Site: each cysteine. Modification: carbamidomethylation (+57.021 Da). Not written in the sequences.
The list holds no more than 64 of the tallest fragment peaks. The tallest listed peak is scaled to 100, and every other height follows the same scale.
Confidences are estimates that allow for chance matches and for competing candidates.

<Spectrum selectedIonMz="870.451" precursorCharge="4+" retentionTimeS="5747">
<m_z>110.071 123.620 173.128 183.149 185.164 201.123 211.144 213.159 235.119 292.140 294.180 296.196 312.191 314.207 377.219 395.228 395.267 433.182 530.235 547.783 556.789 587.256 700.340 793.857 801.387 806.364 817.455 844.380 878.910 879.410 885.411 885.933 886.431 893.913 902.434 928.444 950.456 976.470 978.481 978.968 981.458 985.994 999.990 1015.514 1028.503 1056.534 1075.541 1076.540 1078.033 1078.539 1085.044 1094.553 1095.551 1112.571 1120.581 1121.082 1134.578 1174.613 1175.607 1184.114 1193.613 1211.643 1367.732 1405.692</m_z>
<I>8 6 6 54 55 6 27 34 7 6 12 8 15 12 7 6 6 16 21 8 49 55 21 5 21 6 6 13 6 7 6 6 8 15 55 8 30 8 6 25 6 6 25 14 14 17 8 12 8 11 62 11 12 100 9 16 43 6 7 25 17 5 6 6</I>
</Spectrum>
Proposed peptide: LVTVQDTEAHVPDVHEEVLGVVPITTLGPHNY (high)
Modifications: none
Chemical formula: C156H244N40O50
Intensity explained: 81%
Bonds covered: 19 of 31
From protein: Major vault protein (MVP, Q14764)
Location: 250-281
Species: Homo sapiens
Measured neutral mass: 3477.775 Da
Stretches of unproven order: L1-V2, V4-H10, P12-D13, V14-E16, H30-Y32
Identified fragments: 110.07 imm. H; 173.13 int(VT-28); 183.15 int(PI-28); 185.16 a(2); 201.12 int(VT); 211.14 int(PI); 213.16 b(2); 235.12 int(PH); 292.14 int(GPH); 294.18 int(PIT-18); 296.20 b(3)-18; 312.19 int(PIT); 314.21 b(3); 395.27 b(4)-18; 433.18 y(3); 530.24 y(4); 556.79 y(10)(2+); 587.26 y(5); 700.34 y(6); 801.39 y(7); 885.41 y(8)-17; 885.93 b(16)(2+); 886.43 b(16)(2+) isotope; 902.43 y(8); 950.46 b(17)(2+); 999.99 b(18)(2+); 1015.51 y(9); 1056.53 b(19)(2+); 1076.54 b(10)-18; 1085.04 b(20)(2+); 1094.55 b(10); 1095.55 y(10)-17; 1112.57 y(10); 1134.58 b(21)(2+); 1175.61 b(11)-18; 1184.11 b(22)(2+); 1193.61 b(11); 1211.64 y(11); 1367.73 y(13); 1405.69 b(13)

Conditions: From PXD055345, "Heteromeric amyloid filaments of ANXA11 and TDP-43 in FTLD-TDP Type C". The sample was prepared from Homo sapiens. The sample: material: prefrontal cortex, sarkosyl-insoluble filament extract; clinical group: FTLD-TDP type C; extract: sarkosyl-insoluble, chymotrypsin digest; fraction: 1. The peptides result from digestion with chymotrypsin. Instrument: Q Exactive Plus, HCD.